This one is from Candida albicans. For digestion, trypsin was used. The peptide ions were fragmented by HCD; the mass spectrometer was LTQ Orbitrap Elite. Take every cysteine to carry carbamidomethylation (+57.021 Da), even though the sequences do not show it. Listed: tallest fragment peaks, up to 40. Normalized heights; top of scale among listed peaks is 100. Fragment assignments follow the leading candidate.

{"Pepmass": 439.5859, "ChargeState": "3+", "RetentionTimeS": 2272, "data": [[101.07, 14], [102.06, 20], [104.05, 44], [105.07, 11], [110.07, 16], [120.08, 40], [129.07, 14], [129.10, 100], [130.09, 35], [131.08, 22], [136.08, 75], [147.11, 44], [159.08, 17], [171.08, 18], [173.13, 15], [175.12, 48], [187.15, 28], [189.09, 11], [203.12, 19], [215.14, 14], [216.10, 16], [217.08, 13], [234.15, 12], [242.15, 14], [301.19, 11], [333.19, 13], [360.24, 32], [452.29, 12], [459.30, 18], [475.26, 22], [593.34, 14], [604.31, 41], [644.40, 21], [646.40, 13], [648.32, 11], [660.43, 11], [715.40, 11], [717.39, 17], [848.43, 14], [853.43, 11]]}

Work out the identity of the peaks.
  175.12 y1 +R
  360.24 y3 +GK
  475.26 y4 +D
  604.31 y5 +E
  717.39 y6 +L
  848.43 y7 +M
  452.29 b4-NH3
  101.07 imm. Q
  102.06 imm. E
  104.05 imm. M

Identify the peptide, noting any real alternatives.
KVIQMLEDGKR
Conf.: firm

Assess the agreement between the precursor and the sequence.
The theoretical m/z is 439.5833, which gives an error of +5.8 ppm.

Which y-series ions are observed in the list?
y1, y3, y4, y5, y6 and y7.

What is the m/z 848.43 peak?
m/z 848.43 is y7: the last 7 residues (MLEDGKR), charge 1+.